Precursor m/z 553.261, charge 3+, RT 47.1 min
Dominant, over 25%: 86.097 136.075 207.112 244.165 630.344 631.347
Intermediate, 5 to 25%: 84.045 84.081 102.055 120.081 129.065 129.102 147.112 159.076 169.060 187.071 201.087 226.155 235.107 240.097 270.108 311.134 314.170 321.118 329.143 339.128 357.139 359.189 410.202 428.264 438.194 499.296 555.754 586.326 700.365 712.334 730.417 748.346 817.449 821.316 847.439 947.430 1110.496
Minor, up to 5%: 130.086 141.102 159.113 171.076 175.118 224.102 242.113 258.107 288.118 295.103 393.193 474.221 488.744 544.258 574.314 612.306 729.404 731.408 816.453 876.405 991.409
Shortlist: {"AYAELYAQDDNKEK": "very strong"}
Chemical formula: C72H108N18O27; Calculated mass: 1656.7631 Da; Cleavages seen: 7 of 13; Observed mass: 1656.761 Da; Stretches of unproven order: A1-Y2, A3-E4, D9-E13
Matched peaks: 84.045 Imm-E-H2O; 84.081 Imm-K-NH3; 86.097 Imm-L/I; 102.055 Imm-E; 129.102 y(1)-H2O; 130.086 y(1)-NH3; 136.075 Imm-Y; 147.112 y(1); 207.112 a(2); 235.107 b(2); 314.170 int AEL; 474.221 y(8)^2; 555.754 y(9)^2; 612.306 y(10)^2; 712.334 y(12)^2; 748.346 y(6); 876.405 y(7); 947.430 y(8); 1110.496 y(9)

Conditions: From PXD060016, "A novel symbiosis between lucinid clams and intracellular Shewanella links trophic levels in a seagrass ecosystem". Experimental condition: organism: Loripes orbiculatus with symbionts (Candidatus Thiodiazotropha taylori, Shewanella sp.); material: gill tissue; setting: intertidal seagrass sediment. Digest: trypsin. Instrument used: Q Exactive HF. Fragmentation used: HCD.